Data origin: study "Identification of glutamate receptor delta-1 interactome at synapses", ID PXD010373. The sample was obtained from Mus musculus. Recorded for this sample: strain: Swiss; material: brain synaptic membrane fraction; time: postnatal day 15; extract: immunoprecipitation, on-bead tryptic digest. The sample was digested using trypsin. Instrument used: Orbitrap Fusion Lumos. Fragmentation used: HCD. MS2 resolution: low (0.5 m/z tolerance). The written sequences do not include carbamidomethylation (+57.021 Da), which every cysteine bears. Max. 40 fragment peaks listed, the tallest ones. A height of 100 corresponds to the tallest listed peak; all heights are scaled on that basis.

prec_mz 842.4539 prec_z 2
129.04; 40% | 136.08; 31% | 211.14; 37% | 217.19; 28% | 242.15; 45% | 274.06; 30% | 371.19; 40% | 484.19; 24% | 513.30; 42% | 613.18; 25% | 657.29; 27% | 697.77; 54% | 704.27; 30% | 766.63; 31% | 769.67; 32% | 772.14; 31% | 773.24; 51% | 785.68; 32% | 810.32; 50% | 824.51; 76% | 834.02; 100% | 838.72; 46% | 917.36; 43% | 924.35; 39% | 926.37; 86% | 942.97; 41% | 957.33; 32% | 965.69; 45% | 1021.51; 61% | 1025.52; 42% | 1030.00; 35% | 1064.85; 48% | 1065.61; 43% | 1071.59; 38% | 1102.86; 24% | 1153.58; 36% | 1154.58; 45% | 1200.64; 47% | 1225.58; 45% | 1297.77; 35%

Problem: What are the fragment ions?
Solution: y1-H2O+ = 129.04; b2+ = 242.15; b3+ = 371.19; b4+ = 484.19; b5+ = 613.18; y11++ = 657.29; b9+ = 1025.52; y9+ = 1071.59; b10+ = 1154.58; y10+ = 1200.64

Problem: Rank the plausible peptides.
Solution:
- LQEIENAINENRIK, 99%